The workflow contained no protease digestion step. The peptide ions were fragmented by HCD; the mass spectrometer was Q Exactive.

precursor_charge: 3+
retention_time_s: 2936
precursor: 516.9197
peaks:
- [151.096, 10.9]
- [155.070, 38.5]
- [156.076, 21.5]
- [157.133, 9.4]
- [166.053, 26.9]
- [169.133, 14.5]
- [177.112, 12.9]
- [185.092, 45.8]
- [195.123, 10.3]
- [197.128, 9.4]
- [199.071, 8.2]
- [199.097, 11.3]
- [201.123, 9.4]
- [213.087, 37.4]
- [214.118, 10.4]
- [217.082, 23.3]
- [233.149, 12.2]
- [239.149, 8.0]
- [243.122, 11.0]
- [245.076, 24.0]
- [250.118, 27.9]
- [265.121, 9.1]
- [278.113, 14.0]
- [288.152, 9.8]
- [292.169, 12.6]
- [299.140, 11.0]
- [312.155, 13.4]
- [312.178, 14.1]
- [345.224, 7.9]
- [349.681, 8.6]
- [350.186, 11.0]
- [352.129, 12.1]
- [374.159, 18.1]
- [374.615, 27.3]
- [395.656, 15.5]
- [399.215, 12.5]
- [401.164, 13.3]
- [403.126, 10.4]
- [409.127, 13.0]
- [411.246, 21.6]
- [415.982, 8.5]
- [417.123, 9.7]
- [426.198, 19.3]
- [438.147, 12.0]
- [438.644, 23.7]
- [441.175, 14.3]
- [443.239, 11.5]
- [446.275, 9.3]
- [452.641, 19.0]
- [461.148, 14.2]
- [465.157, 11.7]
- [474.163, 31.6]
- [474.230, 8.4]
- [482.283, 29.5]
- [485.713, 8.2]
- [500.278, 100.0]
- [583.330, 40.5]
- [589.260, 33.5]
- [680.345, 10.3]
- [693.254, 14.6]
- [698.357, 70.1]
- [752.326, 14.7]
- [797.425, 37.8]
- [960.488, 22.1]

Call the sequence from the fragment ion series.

The 3+ precursor ion, m/z 516.9197, has neutral mass 1547.737 Da.

y series | from C-terminus | start H2O + H+ (19.018):
y1 156.076: +137.058 = H
y2 312.178: +156.102 = R
y3 411.246: +99.068 = V
y4 482.283: +71.037 = A
y5 583.330: +101.047 = T
y6 698.357: +115.027 = D
y7 797.425: +99.068 = V
y8 960.488: +163.063 = Y
From the final y ion to the whole peptide (MH+): 588.26 = unidentified residues

Series: b; read from: N-terminus; start: a proton (1.007):
b2 213.087: +212.080 = a mass that would fit D + P
b3 312.155: +99.068 = V
b4 426.198: +114.043 = N
b5 589.260: +163.062 = Y
b6 752.326: +163.066 = Y

Reading, N- to C-terminus: (212.080 Da)VNYYVDTAVRH (unresolved stretches are given as masses).

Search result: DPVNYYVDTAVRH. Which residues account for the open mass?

212.080 = DP (calculated 212.080)
Peptide mass: 1547.737 Da (calculated).

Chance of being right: 99%
Ions assigned: 156.076 (y1) | 185.092 (a2) | 213.087 (b2) | 292.169 (y5++) | 312.155 (b3) | 312.178 (y2) | 349.681 (y6++) | 399.215 (y7++) | 411.246 (y3) | 426.198 (b4) | 441.175 (int. NYY) | 474.230 (int. PVNY) | 482.283 (y4) | 583.330 (y5) | 589.260 (b5) | 680.345 (y6-H2O) | 698.357 (y6) | 752.326 (b6) | 797.425 (y7) | 960.488 (y8)